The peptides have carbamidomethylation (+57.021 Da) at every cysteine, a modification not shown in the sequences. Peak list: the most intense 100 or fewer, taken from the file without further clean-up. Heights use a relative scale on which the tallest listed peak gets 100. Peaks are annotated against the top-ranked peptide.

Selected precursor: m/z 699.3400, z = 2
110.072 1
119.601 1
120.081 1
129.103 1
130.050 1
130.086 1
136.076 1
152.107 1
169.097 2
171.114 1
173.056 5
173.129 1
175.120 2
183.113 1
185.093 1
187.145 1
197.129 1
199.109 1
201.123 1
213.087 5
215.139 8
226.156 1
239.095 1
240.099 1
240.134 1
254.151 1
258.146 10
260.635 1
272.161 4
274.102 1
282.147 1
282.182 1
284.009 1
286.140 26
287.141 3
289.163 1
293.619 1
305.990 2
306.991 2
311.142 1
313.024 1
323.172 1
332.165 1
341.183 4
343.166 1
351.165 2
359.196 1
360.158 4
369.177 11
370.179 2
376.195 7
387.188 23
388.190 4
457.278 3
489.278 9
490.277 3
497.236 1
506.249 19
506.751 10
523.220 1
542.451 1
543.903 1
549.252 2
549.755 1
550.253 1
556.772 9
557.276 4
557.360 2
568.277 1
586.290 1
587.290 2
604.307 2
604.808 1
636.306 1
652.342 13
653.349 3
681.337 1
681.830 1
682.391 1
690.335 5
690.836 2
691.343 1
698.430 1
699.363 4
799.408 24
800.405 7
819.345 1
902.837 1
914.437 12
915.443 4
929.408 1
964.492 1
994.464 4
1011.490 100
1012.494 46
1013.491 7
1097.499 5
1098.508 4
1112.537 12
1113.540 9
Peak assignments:
175.120 y1 +R
289.163 y2 +N
376.195 y3 +S
489.278 y4 +L
652.342 y5 +Y
799.408 y6 +F
914.437 y7 +D
1011.490 y8 +P
506.249 y8^2+
1112.537 y9 +T
556.772 y9^2+
173.056 b2 +DG
286.140 b3 +L
387.188 b4 +T
994.464 y8-17
604.307 y10-18^2+
369.177 b4-18
258.146 a3
359.196 a4
690.335 parent-18^2+
171.114 internal-GL
173.129 internal-LS-28
183.113 internal-LS-18
185.093 internal-PD-28
187.145 internal-LT-28
197.129 internal-LT-18
199.109 internal-TP
201.123 internal-LS
213.087 internal-PD
215.139 internal-LT
254.151 internal-GLT-18
272.161 internal-GLT
311.142 internal-FY
360.158 internal-PDF
523.220 internal-PDFY
636.306 internal-PDFYL
120.081 imm. F
136.076 imm. Y
287.141 b3 isotope
370.179 b4-18 isotope
388.190 b4 isotope
490.277 y4 isotope
506.751 y8^2+ isotope
557.276 y9^2+ isotope
604.808 y10-18^2+ isotope
653.349 y5 isotope
690.836 parent-18^2+ isotope
691.343 parent-18^2+ 2nd isotope
800.405 y6 isotope
915.443 y7 isotope
1012.494 y8 isotope
1013.491 y8 2nd isotope
1113.540 y9 isotope
ID: DGLTPDFYLSNR
Chance of being right: 0.99
Runners-up: none
Modifications: none | Theoretical neutral mass: 1396.6623 Da | Precursor error: +2.3 ppm | Bond coverage: 10 of 11 | Protein match: Fanconi anemia core complex-associated protein 24 (FAAP24, Q9BTP7) | Precursor neutral mass: 1396.665 Da | Residues whose order the peaks leave open: D1-G2

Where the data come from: The sample was sourced from Homo sapiens. Spectra were acquired by HCD fragmentation.